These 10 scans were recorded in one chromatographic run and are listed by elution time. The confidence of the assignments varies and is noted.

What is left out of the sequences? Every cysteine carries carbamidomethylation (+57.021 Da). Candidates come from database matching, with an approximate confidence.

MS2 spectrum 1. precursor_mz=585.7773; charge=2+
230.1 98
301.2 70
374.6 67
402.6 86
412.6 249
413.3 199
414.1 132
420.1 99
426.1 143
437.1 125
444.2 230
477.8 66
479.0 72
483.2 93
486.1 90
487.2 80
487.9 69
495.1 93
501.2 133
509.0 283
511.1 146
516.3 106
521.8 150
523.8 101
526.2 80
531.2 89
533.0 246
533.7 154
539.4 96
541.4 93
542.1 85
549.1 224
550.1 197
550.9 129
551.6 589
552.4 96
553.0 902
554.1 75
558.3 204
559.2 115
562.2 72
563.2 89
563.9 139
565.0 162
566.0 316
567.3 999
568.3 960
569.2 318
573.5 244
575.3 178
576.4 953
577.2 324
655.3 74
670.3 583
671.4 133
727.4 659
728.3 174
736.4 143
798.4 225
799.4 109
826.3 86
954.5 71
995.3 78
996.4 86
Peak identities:
y6 516.3
y8 670.3
y9 727.4
y10 798.4
y12++ 521.8
b5 444.2
b6 501.2
b8 655.3
b11 826.3
b13 996.4
b5-H2O 426.1
b6-H2O 483.2
p-H2O++ 576.4
y8 isotope 671.4
y9 isotope 728.3
y10 isotope 799.4
Best hit: GADEAGPGGGGGIR
ID confidence: firm
Precursor neutral mass: 1169.540 Da

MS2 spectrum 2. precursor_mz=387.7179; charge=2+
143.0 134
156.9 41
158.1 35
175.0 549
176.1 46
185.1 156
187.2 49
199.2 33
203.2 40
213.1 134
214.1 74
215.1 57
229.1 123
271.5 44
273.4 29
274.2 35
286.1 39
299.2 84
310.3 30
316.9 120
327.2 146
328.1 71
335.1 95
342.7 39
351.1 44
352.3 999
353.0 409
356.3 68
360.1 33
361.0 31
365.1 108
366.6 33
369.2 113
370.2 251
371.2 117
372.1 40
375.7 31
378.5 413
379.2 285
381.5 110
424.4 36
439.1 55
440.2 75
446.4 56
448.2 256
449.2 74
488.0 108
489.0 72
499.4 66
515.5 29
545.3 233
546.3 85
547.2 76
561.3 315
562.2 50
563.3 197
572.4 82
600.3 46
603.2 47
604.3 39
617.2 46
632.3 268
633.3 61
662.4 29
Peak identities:
y1 175.0
y2 335.1
y3 448.2
y4 561.3
y5 632.3
y5++ 316.9
y6++ 352.3
b2 143.0
b3 214.1
b4 327.2
b5 440.2
b6 600.3
a6 572.4
p-H2O++ 378.5
y3 isotope 449.2
y4 isotope 562.2
y5 isotope 633.3
Best hit: AAALLCR
ID confidence: good
Precursor neutral mass: 773.421 Da

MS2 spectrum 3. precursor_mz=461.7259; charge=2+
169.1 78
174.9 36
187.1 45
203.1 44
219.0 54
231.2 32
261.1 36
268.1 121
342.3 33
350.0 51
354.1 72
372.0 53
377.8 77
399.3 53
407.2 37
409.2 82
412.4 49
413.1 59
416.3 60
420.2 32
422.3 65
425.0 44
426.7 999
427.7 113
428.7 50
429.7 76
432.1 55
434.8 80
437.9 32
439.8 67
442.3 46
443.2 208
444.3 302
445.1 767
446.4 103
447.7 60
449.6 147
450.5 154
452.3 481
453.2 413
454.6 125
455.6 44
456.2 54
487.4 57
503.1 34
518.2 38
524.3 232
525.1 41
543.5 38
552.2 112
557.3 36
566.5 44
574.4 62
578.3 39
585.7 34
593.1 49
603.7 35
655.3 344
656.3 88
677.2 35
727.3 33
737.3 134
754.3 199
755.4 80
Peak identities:
y4 524.3
y5 655.3
y6 754.3
y7++ 426.7
b2 169.1
b3 268.1
b4 399.3
y6-NH3 737.3
a5 442.3
y4 isotope 525.1
y5 isotope 656.3
y6 isotope 755.4
Best hit: APVMAYDR
ID confidence: good
Precursor neutral mass: 921.437 Da

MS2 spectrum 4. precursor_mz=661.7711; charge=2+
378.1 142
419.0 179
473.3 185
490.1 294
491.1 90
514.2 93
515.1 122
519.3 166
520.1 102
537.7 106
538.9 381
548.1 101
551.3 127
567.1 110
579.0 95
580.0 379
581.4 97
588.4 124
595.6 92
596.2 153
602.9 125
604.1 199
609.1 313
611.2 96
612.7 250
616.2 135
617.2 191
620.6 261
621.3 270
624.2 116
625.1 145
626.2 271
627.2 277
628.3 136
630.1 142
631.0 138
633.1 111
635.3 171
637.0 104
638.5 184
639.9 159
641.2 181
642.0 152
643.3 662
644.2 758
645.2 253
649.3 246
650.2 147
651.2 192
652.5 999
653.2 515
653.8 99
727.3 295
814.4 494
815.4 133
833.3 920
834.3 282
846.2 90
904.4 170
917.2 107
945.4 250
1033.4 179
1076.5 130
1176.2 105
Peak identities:
y5 630.1
y6 727.3
y7 814.4
y8 945.4
y8++ 473.3
y9 1076.5
y9++ 538.9
b3 378.1
b5 596.2
b8 917.2
p-H2O++ 652.5
y7 isotope 815.4
Best hit: DMMMSPSHMQK
ID confidence: firm
Precursor neutral mass: 1321.528 Da

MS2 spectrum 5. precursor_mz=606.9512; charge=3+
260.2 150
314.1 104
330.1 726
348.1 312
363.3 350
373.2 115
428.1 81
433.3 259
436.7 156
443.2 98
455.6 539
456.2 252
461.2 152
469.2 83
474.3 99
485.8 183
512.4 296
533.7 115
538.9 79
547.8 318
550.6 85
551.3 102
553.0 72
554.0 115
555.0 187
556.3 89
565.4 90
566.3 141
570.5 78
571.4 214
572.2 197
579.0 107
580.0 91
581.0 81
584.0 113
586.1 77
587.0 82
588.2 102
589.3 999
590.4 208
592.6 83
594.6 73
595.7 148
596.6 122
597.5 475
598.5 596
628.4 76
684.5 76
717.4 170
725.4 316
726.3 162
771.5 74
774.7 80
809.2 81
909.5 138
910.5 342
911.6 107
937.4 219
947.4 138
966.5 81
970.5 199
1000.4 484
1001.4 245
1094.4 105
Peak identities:
y5 628.4
y6 725.4
y6++ 363.3
y7++ 436.7
y14++ 809.2
b9 947.4
b9++ 474.3
b10 1094.4
b10++ 547.8
b13++ 717.4
b14++ 774.7
b3-H2O 314.1
b4-NH3 443.2
b5-H2O 589.3
b10-H2O++ 538.9
b5-H2O isotope 590.4
y6 isotope 726.3
Best hit: SDEKFPGGEFPNQNPR
ID confidence: good
Precursor neutral mass: 1817.832 Da

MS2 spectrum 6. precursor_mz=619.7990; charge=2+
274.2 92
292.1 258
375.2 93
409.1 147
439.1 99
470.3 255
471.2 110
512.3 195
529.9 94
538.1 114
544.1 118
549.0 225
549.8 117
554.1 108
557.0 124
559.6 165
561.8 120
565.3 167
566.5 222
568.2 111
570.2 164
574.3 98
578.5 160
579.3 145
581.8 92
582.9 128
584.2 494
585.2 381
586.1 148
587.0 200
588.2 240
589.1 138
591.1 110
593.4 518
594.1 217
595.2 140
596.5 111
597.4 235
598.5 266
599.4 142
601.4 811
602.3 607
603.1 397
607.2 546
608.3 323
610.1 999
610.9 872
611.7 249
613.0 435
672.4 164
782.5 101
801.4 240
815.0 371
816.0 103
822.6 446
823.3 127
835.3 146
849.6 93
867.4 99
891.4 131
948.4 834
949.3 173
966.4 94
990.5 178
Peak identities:
y8 891.4
y9 990.5
b7 867.4
Best hit: TFVMECVGPAK
ID confidence: tentative
Precursor neutral mass: 1237.583 Da

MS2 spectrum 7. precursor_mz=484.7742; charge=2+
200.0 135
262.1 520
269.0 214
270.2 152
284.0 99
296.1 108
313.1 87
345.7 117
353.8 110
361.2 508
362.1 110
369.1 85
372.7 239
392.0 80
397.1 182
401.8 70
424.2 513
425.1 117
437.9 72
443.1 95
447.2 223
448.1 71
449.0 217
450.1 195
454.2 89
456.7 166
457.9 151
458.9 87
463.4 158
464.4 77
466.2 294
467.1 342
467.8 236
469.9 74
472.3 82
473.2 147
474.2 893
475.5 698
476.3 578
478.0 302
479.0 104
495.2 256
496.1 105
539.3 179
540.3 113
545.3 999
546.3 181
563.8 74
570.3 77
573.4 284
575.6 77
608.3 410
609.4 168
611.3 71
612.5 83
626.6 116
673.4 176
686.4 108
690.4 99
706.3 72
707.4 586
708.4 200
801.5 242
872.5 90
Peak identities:
y2 262.1
y3 361.2
y4 474.2
y5 545.3
y6 673.4
y7++ 372.7
b3 296.1
b4 424.2
b5 495.2
b6 608.3
b7 707.4
y3 isotope 362.1
b4 isotope 425.1
b5 isotope 496.1
y5 isotope 546.3
b6 isotope 609.4
b7 isotope 708.4
Best hit: (pyro)-QLAQALVDK
ID confidence: good
Precursor neutral mass: 967.534 Da

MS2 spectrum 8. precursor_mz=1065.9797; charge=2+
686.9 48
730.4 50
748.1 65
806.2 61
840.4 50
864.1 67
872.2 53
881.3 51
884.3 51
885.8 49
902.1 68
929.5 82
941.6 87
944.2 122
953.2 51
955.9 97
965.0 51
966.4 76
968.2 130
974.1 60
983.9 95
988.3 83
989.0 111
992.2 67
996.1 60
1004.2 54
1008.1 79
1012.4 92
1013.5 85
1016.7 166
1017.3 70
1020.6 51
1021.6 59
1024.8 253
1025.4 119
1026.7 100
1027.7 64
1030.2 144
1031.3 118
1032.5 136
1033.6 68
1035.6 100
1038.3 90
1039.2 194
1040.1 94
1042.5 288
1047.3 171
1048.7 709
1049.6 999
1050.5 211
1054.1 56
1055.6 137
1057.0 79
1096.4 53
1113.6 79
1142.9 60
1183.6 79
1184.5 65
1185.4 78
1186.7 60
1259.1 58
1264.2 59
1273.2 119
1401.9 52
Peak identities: -
Best hit: none found
Precursor neutral mass: 2129.945 Da

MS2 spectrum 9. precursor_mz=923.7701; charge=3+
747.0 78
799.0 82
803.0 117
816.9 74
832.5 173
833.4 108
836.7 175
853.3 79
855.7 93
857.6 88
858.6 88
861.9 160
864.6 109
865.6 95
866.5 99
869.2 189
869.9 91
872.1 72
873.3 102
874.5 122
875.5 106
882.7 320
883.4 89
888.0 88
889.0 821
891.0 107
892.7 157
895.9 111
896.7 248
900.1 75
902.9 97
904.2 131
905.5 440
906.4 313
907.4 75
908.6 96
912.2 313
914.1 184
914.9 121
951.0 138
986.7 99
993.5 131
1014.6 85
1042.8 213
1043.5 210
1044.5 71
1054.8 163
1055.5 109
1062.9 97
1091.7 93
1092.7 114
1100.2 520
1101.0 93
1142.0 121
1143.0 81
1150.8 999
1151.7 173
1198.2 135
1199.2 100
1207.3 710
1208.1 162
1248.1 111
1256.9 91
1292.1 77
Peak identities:
y12++ 747.0
y14++ 869.2
y16++ 1014.6
y18++ 1100.2
y19++ 1150.8
y20++ 1207.3
y21++ 1256.9
y22++ 1292.1
Best hit: VSAVLTNGQYMLNLDCDHYINNSK
ID confidence: good
Precursor neutral mass: 2768.288 Da

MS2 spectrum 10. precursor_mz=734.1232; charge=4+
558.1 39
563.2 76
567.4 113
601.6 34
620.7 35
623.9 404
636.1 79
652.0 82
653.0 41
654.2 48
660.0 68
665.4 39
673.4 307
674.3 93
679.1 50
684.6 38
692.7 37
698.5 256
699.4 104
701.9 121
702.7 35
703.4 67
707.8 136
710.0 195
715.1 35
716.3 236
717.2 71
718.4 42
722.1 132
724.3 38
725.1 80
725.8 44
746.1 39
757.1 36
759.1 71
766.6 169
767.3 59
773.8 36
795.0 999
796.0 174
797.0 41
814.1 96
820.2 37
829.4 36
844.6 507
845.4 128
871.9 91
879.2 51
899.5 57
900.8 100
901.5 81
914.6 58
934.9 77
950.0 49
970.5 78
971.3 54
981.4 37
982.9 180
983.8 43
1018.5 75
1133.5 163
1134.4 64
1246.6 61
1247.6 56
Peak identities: -
Best hit: no confident match
Precursor neutral mass: 2932.464 Da

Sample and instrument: The proteins had been digested by trypsin. Fragmentation was done with CID. MS2 resolution: low (0.5 m/z tolerance).